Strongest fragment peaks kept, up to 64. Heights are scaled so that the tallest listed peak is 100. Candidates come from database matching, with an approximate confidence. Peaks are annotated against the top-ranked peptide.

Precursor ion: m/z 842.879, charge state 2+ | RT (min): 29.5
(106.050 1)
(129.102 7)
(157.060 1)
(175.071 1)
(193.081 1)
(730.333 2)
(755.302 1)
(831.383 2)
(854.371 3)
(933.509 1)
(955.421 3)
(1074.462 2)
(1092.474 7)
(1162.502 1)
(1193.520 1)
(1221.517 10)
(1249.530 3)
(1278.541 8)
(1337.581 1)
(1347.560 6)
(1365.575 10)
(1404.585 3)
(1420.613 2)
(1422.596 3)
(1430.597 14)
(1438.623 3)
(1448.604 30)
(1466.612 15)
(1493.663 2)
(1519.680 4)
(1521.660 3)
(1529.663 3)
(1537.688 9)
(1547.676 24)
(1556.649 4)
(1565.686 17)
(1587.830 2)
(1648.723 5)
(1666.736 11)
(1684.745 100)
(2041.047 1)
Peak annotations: 730.333 y7, 831.383 y8, 1162.502 y11, 1249.530 y12, 1556.649 y15, 755.302 b7, 854.371 b8, 955.421 b9, 1092.474 b10, 1221.517 b11, 1278.541 b12, 1365.575 b13, 1466.612 b14, 1565.686 b15, 1074.462 b10-H2O, 1347.560 b13-H2O, 1448.604 b14-H2O, 1547.676 b15-H2O, 1193.520 a11, 1337.581 a13, 1438.623 a14, 1537.688 a15, 1684.745 prec
Candidates:
  KGSYSCEVTHEGSTVT - secure, 99%
Modifications: none
Matched intensity: 80%
Neutral mass: 1683.743 Da
Order taken from the database: G2-Y4, C6-E7

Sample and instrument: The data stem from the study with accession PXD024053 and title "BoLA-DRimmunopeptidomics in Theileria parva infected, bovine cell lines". The sample was taken from Bos taurus. The experiment did not involve protease digestion of the sample.